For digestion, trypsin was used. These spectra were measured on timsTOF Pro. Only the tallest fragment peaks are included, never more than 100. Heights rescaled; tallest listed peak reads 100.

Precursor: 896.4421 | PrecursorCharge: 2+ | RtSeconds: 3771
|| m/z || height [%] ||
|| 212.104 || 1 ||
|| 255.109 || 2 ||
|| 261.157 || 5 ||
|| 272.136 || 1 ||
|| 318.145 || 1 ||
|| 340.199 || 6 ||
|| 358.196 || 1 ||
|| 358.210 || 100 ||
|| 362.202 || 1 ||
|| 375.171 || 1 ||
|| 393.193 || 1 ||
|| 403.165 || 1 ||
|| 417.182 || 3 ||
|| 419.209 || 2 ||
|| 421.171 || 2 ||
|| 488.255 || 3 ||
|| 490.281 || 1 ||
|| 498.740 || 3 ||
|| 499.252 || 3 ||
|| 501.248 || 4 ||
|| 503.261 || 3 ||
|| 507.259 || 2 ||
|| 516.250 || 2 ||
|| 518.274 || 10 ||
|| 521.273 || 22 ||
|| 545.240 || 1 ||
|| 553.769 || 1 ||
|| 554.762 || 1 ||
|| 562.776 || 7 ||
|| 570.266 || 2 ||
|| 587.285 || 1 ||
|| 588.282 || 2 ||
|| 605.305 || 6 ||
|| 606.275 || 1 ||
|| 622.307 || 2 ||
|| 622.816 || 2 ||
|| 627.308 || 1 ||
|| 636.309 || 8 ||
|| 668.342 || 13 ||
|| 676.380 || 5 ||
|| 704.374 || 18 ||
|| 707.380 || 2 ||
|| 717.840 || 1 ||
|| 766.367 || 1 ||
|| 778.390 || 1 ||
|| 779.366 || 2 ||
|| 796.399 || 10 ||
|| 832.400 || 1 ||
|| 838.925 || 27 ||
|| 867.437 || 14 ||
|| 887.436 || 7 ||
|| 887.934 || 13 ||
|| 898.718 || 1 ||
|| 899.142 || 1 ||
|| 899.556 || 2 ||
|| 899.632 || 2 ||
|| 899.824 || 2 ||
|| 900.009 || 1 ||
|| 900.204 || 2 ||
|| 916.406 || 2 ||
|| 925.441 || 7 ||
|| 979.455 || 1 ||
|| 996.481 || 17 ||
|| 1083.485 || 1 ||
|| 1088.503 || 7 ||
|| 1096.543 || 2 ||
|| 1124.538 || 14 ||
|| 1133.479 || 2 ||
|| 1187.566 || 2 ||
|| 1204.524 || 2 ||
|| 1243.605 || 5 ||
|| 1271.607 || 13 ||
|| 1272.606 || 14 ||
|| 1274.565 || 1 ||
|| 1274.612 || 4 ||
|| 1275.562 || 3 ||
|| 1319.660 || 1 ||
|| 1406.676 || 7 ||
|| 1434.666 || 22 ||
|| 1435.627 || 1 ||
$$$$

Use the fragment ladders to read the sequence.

Precursor m/z = 896.4421, charge = 2+, neutral mass = 1790.870 Da.

y ladder, starting at 19.018 for water plus a proton, read from the C-terminus:
y 261.157: +242.139 = possibly E + L/I, or K + N
y 358.210: +97.053 = P
y 521.273: +163.063 = Y
y 668.342: +147.069 = F
y 796.399: +128.057 = Q
y 925.441: +129.042 = E
y 1088.503: +163.062 = Y
y 1187.566: +99.063 = V
y 1274.612: +87.046 = S
MH+ exceeds the last y ion by 517.26, corresponding to residues not identified by this step

b ladder, starting at 1.007 for a proton, read from the N-terminus:
b2 272.136: +271.129 = possibly D + R
b3 419.209: +147.073 = F
b4 518.274: +99.065 = V
b5 605.305: +87.031 = S
b6 704.374: +99.069 = V
b7 867.437: +163.063 = Y
b8 996.481: +129.044 = E
b9 1124.538: +128.057 = Q
b10 1271.607: +147.069 = F
b11 1434.666: +163.059 = Y

The steps fix [gap 271.129]FVSVYEQFYP[gap 242.139], where a mass stands for residues that they leave open.

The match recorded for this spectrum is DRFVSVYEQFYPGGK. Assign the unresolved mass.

DR accounts for the 271.129 gap (calc. 271.128).
GGK accounts for the 242.139 gap (calc. 242.138).
Peptide mass: 1790.863 Da (calculated).

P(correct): 99%
Marked peaks:
212.104,int PGG
255.109,b2-NH3
261.157,y3
272.136,b2
318.145,int YPG
340.199,y4-H2O
358.210,y4
403.165,int YEQ-H2O
419.209,b3
421.171,int YEQ
490.281,a4
498.740,b8++
501.248,b4-NH3
518.274,b4
521.273,y5
553.769,b9-H2O++
562.776,b9++
588.282,b5-NH3
605.305,b5
627.308,b10-H2O++
636.309,b10++
668.342,y6
676.380,a6
704.374,b6
717.840,b11++
766.367,b12++
779.366,y7-NH3
796.399,y7
838.925,y14++
867.437,b7
887.436,p-H2O++
887.934,p-NH3++
925.441,y8
979.455,b8-NH3
996.481,b8
1088.503,y9
1096.543,a9
1124.538,b9
1187.566,y10
1271.607,b10
1272.606,b10 M+1
1274.612,y11
1406.676,a11
1434.666,b11